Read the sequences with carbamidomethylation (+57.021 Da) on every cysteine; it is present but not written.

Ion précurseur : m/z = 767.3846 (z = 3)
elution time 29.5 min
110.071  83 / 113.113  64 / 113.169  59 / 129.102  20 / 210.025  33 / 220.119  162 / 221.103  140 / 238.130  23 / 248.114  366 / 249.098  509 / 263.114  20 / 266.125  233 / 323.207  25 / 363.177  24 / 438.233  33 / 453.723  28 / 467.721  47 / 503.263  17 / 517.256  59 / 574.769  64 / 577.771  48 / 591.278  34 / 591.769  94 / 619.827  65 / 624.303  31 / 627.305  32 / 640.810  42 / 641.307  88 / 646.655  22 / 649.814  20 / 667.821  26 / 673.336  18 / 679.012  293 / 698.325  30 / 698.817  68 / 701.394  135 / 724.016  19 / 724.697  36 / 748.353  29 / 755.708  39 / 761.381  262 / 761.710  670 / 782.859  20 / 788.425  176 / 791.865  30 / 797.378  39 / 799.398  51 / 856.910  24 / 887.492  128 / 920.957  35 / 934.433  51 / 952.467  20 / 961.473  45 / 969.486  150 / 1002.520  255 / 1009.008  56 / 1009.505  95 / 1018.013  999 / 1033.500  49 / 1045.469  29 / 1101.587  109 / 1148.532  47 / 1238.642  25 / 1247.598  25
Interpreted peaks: y(6)+ at 701.394, y(7)+ +S at 788.425, y(8)+ +V at 887.492, y(9)+ +D at 1002.520, y(10)+ +V at 1101.587, y(11)+ +H at 1238.642, y(11)++ at 619.827, y(15)++ at 799.398, y(16)++ +D at 856.910, y(17)++ +K at 920.957, y(18)++ +P at 969.486, y(18)+++ at 646.655, y(19)++ +P at 1018.013, y(19)+++ at 679.012, y(20)+++ +H at 724.697, b(2)+ +QH at 266.125, b(3)+ +P at 363.177, b(9)+ at 934.433, b(9)++ at 467.721, b(12)++ +QHV at 649.814, y(19)-H2O++ at 1009.008, y(19)-NH3++ at 1009.505, b(2)-H2O+ at 248.114, b(2)-NH3+ at 249.098, b(10)-NH3+ at 1045.469, b(11)-H2O++ at 591.278, b(11)-NH3++ at 591.769, b(12)-H2O++ at 640.810, b(12)-NH3++ at 641.307, b(13)-H2O++ at 698.325, b(13)-NH3++ at 698.817, b(14)-NH3++ at 748.353, b(15)-NH3++ at 791.865, a(2)+ at 238.130, prec-H2O+++ at 761.381, prec-NH3+++ at 761.710, PPK internal at 323.207, PPKD internal at 438.233, immonium H at 110.071
Interpretation: QHPPKDSSGQHVDVSPTSQRL (99%)
Modifications: none
Formula: C96H154N32O34
Calculated monoisotopic mass: 2299.1305 Da
Protein match: Aconitate hydratase, mitochondrial (ACO2, Q99798)
Location: 545-565
Observed mass: 2299.132 Da

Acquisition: The specimen is from Homo sapiens. The sample: material: prefrontal cortex, sarkosyl-insoluble filament extract; clinical group: FTLD-TDP type C; extract: sarkosyl-insoluble, chymotrypsin digest; fraction: 2. Proteins were digested with chymotrypsin. Acquisition: HCD on Q Exactive Plus.